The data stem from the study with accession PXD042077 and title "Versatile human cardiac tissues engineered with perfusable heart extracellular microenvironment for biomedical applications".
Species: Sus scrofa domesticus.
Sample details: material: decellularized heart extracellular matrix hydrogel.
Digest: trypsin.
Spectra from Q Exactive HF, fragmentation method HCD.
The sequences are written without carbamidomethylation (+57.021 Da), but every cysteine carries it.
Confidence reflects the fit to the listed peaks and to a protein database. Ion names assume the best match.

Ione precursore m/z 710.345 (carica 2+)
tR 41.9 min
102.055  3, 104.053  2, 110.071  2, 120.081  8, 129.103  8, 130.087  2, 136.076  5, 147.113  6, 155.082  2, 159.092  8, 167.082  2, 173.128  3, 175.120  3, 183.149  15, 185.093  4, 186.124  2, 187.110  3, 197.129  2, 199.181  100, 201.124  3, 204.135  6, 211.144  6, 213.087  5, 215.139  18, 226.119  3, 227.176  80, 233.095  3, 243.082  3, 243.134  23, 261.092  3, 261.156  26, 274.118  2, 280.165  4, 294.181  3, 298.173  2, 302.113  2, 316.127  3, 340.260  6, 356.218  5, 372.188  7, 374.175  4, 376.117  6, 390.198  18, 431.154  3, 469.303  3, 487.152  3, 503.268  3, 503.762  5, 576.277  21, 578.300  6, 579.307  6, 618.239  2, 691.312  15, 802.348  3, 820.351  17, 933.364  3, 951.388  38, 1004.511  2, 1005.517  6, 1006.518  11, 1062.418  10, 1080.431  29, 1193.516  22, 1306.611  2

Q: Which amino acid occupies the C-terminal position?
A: K = lysine.

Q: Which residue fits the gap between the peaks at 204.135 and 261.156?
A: Delta = 57.021; match: glycine (G) (residue mass 57.021).

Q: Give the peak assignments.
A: a2 at 199.181 | b2 at 227.176 | y8 at 951.388 | y9 at 1080.431 | y3 at 261.156 | internal IE at 243.134 | y10 at 1193.516 | y5 at 576.277 | internal IE-CO at 215.139 | y4 at 390.198 | y7 at 820.351 | y6 at 691.312 | y9-H2O at 1062.418 | imm. W at 159.092 | y1-H2O at 129.103 | y4-H2O at 372.188 | y2 at 204.135 | y1 at 147.113 | internal MED at 376.117 | b3 at 340.260 | internal LIE at 356.218 | internal IEM at 374.175 | internal EM at 261.092 | internal EDW at 431.154 | imm. E at 102.055 | b4 at 469.303 | y2-NH3 at 187.110 | internal EM-H2O at 243.082 | internal EM-CO at 233.095 | y1-NH3 at 130.087 | imm. M at 104.053 | y11 at 1306.611 | internal DW at 302.113 | y2-H2O at 186.124 | internal DW-CO at 274.118

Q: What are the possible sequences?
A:
  LLIEMEDWEGGK, secure

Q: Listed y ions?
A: y1, y2, y3, y4, y5, y6, y7, y8, y9, y10 and y11.